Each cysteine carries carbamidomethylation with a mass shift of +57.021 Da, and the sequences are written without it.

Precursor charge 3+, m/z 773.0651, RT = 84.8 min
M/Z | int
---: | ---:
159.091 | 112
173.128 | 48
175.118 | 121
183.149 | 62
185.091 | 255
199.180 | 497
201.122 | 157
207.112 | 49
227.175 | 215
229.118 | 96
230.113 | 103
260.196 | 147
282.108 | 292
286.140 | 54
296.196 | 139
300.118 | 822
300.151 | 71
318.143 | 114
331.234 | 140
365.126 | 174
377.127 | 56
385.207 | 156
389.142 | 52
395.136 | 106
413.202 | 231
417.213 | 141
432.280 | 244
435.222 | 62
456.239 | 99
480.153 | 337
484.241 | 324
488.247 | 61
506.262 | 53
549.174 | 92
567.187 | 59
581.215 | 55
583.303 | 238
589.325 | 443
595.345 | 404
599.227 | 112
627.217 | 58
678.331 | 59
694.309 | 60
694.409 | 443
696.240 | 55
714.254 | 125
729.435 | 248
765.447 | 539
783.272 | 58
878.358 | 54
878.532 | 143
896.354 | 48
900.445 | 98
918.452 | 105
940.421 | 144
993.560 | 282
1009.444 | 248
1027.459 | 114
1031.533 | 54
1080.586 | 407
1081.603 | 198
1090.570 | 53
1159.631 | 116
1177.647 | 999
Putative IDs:
1) IISFCGFDSIPSDLAVYTAIK [0.99]
Calculated monoisotopic mass: 2316.1712 Da
Precursor error: +1.0 ppm
Intensity explained: 78%
Taxon: Phaeodactylum tricornutum
Precursor neutral mass: 2316.173 Da
Explained peaks:
* 173.128 = internal IS-CO
* 185.091 = internal PS
* 199.180 = a2
* 201.122 = internal IS
* 227.175 = b2
* 229.118 = internal DL
* 260.196 = y2
* 282.108 = internal PSD-H2O
* 296.196 = b3-H2O
* 300.118 = internal PSD
* 331.234 = y3
* 365.126 = internal FCG
* 377.127 = internal SFC-H2O
* 385.207 = internal SIPS
* 395.136 = internal SFC
* 413.202 = internal DSIP
* 432.280 = y4
* 435.222 = internal AVYT
* 480.153 = internal CGFD
* 484.241 = internal PSDLA
* 583.303 = internal PSDLAV
* 589.325 = y11++
* 595.345 = y5
* 678.331 = b6
* 694.409 = y6
* 765.447 = y7
* 878.532 = y8
* 940.421 = b8
* 993.560 = y9
* 1009.444 = b9-H2O
* 1027.459 = b9
* 1080.586 = y10
* 1159.631 = y11-H2O
* 1177.647 = y11

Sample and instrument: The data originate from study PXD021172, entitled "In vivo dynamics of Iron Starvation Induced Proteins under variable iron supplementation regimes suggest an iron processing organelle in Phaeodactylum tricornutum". The material is from Phaeodactylum tricornutum. Enzymatic digestion was performed using trypsin. Acquired on Q Exactive Plus.